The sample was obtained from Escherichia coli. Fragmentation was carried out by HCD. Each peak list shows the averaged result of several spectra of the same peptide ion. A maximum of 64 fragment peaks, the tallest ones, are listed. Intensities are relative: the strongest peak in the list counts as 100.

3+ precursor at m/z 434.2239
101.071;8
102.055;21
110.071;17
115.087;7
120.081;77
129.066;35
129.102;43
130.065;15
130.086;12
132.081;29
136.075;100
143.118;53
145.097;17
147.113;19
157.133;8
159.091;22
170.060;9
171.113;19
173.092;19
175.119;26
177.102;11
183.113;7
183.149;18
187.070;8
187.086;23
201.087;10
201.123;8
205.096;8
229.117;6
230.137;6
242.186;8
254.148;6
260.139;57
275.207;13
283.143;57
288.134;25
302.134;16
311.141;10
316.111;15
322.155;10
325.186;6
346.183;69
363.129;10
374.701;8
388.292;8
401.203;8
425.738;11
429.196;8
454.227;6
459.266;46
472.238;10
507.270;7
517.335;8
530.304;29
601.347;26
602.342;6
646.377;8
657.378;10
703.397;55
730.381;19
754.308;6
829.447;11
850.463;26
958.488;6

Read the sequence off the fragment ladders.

Neutral mass 1299.650 Da (precursor m/z 434.2239, 3+).

The y series is read from the C-terminus and starts from water plus a proton (19.018):
y1 147.113: +128.095 = K
y2 275.207: +128.094 = K
y3 388.292: +113.085 = L/I
y4 517.335: +129.043 = E
y5 646.377: +129.042 = E
y6 703.397: +57.020 = G
y7 850.463: +147.066 = F
From the end of the y ladder to the whole peptide (MH+): 450.19 = a gap that this step does not resolve

That gives (450.19 Da)FGEELKK; these steps do not settle the rest. Read L as L or I.

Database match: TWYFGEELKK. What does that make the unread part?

- TWY: calculated 450.190, observed 450.19
Calculated mass 1299.650 Da; observed 1299.650 Da.

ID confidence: 99%
Annotated peaks: 136.075 [imm(Y)]; 120.081 [imm(F)]; 260.139 [a2]; 703.397 [y6]; 129.102 [y1-H2O]; 850.463 [y7]; 288.134 [b2]; 159.091 [imm(W)]; 102.055 [imm(E)]; 147.113 [y1]; 316.111 [internal GEE]; 275.207 [y2]; 130.086 [y1-NH3]; 425.738 [y7 2+]; 646.377 [y5]; 429.196 [internal GEEL]; 388.292 [y3]; 517.335 [y4]; 507.270 [y8 2+]